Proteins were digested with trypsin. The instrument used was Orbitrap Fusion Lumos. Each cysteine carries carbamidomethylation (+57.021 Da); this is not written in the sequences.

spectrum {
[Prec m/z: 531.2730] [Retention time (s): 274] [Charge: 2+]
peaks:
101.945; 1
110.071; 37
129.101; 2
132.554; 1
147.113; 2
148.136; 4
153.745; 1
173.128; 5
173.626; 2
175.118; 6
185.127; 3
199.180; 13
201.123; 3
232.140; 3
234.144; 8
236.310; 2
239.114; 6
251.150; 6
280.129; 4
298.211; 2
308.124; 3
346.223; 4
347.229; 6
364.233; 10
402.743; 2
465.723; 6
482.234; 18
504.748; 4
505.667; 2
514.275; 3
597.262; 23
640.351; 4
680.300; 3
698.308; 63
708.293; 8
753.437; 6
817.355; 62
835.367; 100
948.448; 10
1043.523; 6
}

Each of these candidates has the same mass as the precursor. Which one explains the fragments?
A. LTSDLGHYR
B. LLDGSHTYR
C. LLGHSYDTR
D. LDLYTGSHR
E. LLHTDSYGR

The peptide is LLHTDSYGR (E). Matched b and y ions by option: 2 for A, 3 for B, 3 for C, 2 for D and 8 for E.

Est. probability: 99%
Peak labels: 835.367 = y7 | 698.308 = y6 | 817.355 = y7-H2O | 110.071 = H immonium | 597.262 = y5 | 482.234 = y4 | 199.180 = a2 | 364.233 = b3 | 948.448 = y8 | 251.150 = internal LH | 239.114 = internal HT | 175.118 = y1 | 465.723 = y8-H2O++ | 346.223 = b3-H2O | 232.140 = y2 | 308.124 = internal SYG | 680.300 = y6-H2O